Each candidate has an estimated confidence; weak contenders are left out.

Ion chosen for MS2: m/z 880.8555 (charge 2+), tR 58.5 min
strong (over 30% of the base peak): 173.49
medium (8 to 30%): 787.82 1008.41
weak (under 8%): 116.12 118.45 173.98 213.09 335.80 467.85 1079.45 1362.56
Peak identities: 787.82 -> y15^2, 1008.41 -> y9, 1079.45 -> y10, 1362.56 -> y13
Possible sequences:
- ADPDGPEAQAEAC[Carboxymethyl]SGER - strong
Chemical formula: C68H105N21O32S
Bond coverage: 4 of 16
Source protein: H/ACA ribonucleoprotein complex subunit 2 (NHP2, Q9NX24)
Position in protein: 6-22
Protein's organism: Homo sapiens

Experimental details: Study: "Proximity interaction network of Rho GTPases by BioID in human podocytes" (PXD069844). Source species: Homo sapiens. Sample details: material: immortalized podocytes, streptavidin pulldown. Digestion enzyme: trypsin. Instrument: Orbitrap Fusion.